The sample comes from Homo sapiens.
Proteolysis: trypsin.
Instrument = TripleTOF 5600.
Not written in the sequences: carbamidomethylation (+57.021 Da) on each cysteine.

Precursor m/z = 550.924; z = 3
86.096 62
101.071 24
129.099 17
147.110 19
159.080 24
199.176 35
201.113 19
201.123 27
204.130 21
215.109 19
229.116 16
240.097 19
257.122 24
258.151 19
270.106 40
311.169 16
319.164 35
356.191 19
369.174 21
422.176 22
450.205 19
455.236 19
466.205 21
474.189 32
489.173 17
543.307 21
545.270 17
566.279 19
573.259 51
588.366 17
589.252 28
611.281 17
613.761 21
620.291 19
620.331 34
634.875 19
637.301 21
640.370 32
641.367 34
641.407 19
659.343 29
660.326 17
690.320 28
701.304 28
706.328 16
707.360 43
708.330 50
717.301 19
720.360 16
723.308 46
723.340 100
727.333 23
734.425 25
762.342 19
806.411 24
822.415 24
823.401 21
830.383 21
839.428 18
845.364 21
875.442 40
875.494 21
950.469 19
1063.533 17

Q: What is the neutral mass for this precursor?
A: The m/z less the proton mass (1.00728), all multiplied by 3, is 1649.750 Da.

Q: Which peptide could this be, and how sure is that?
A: ASEWVQQVSGLM(+15.99)DGK
Chance of being right: 0.99

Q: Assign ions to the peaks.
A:
ion	m/z
y1	147.11
y2	204.13
y3	319.16
y4	466.21
y7	723.34
y8	822.42
y9	950.47
b2	159.08
b4	474.19
b5	573.26
y7-64	659.34
b3-18	270.11
precursor-17^3	545.27
Imm-L/I	86.10
Imm-Q	101.07

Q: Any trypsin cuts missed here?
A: The peptide contains none.

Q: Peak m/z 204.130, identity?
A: Assignment for m/z 204.130: y2, i.e. the last 2 residues (GK), charge 1+.

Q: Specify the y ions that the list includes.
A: y1, y2, y3, y4, y7, y8 and y9.

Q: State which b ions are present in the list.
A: b2, b4 and b5.